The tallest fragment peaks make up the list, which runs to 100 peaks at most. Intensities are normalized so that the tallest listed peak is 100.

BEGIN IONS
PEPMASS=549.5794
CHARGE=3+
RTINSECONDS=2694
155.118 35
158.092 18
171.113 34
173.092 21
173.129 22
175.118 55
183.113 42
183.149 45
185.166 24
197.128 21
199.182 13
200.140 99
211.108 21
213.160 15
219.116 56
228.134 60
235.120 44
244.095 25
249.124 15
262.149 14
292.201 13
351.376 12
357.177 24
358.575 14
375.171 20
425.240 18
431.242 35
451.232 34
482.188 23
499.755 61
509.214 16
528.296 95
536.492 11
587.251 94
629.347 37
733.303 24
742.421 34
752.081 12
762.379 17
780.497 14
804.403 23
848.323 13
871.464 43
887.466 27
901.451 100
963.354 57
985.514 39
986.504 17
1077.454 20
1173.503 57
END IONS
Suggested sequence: NIM(+15.99)VPIDDSHC(+57.02)SSR
Chance of being right: 0.99
Lower-ranked matches: nothing close
Theoretical neutral mass: 1645.7188 Da
Error: -1.5 ppm
Cleavages seen: 9 of 13
Protein's organism: Cupriavidus metallidurans
Observed mass: 1645.716 Da
Ion assignments: 200.140 (a2) | 587.251 (y10²⁺) | 228.134 (b2) | 963.354 (y8) | 1173.503 (y10) | 175.118 (y1) | 733.303 (y6) | 482.188 (y8²⁺) | 211.108 (b2-NH3) | 375.171 (b3) | 158.092 (y1-NH3) | 425.240 (internal VPID) | 509.214 (y4) | 262.149 (y2) | 848.323 (y7)

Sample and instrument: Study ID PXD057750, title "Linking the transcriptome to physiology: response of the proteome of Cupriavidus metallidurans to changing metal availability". The specimen is from Cupriavidus metallidurans CH34. enzyme=trypsin. Mass spectrometer Orbitrap Exploris 480, fragmentation HCD.